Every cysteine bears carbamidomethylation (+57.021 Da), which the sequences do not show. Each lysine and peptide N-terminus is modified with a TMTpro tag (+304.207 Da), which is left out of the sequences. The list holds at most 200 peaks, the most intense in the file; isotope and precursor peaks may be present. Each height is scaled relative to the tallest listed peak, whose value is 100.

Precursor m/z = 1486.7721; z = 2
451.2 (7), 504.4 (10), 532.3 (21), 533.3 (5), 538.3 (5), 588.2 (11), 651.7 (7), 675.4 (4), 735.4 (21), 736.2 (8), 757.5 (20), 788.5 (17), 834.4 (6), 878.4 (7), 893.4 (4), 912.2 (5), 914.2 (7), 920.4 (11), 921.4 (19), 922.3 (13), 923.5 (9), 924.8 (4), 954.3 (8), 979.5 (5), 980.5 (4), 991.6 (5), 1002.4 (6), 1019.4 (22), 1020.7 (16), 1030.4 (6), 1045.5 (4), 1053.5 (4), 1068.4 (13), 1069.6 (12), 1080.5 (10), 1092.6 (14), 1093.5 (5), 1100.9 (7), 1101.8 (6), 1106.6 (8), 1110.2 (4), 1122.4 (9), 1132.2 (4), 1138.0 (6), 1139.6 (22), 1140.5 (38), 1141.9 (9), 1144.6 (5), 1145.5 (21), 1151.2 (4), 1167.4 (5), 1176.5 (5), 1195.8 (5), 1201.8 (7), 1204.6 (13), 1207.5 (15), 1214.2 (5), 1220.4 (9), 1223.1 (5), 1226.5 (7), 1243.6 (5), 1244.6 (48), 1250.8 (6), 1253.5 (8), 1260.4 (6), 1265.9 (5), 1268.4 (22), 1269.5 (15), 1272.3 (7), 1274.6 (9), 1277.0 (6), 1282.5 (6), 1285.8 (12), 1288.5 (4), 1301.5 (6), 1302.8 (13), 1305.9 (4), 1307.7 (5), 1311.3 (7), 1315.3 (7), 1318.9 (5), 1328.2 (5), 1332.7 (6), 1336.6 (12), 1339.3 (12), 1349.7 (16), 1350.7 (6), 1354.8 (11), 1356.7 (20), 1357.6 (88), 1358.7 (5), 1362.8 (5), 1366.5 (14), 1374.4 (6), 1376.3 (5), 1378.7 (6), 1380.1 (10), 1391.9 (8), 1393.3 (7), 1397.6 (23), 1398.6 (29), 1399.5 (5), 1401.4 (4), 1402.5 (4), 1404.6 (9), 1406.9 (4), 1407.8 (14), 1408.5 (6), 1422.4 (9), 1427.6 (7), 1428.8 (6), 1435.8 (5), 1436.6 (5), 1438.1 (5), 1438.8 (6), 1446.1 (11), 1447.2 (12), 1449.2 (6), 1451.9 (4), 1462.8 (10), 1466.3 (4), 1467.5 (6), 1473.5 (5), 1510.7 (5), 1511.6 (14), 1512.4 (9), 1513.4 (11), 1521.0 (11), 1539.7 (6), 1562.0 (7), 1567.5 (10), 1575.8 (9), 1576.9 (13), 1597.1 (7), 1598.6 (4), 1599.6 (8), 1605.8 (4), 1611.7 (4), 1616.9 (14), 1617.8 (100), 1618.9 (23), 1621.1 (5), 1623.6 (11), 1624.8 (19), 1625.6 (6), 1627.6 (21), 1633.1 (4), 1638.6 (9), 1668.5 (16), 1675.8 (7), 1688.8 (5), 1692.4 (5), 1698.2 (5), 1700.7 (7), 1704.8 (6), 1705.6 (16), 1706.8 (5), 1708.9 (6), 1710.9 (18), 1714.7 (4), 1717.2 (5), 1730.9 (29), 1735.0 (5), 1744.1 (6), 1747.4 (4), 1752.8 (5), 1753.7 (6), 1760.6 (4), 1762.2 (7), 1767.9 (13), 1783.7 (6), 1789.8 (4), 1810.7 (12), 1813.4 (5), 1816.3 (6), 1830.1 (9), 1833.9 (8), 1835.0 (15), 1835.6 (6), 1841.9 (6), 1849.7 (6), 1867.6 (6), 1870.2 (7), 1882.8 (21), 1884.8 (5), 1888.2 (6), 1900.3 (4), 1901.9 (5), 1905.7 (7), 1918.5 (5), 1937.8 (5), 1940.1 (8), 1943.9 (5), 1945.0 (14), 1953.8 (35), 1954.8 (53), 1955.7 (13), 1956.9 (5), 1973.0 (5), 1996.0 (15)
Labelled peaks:
m/z 504.4: a2
m/z 532.3: b2
m/z 533.3: b2 13C
m/z 588.2: y5
m/z 735.4: y6
m/z 736.2: y6 13C
m/z 757.5: b4
m/z 834.4: y7
m/z 920.4: b5
m/z 921.4: y8
m/z 922.3: y8 13C
m/z 991.6: a6
m/z 1002.4: b6-NH3
m/z 1019.4: b6
m/z 1068.4: y9
m/z 1106.6: b7
m/z 1122.4: y10-NH3
m/z 1139.6: y10
m/z 1268.4: y11
m/z 1269.5: y11 13C
m/z 1332.7: b9-NH3
m/z 1349.7: b9
m/z 1350.7: b9 13C
m/z 1397.6: y12
m/z 1462.8: b10
m/z 1510.7: y13
m/z 1575.8: b11
m/z 1605.8: y14-H2O
m/z 1623.6: y14
m/z 1704.8: b12
m/z 1752.8: y15
m/z 1753.7: y15 13C
m/z 1833.9: b13
m/z 1953.8: y17
Sequences that fit:
  NLPQYVSNELLEEAFSVFGQVER | 99%
Elemental formula: C128[13C]7H207N31[15N]2O42; Calculated monoisotopic mass: 2971.5252 Da; Precursor error: +1.5 ppm; Protein match: Non-POU domain-containing octamer-binding protein (NONO, Q15233); Species: Homo sapiens; Observed mass: 2971.530 Da; Stretches of unproven order: N1-L2, P3-Q4, G19-R23

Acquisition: Derived from Homo sapiens. Conditions of this sample: material: retina (macular punch inferior to fovea); mixed in multiplex: post-mortem interval 12 h and 18 h, 7 donors; fraction: high pH fraction 30% acetonitrile. The peptides come from proteins digested with trypsin. Mass spectrometer Orbitrap Eclipse, fragmentation CID. Low-resolution MS/MS; allow 0.5 m/z on fragment masses.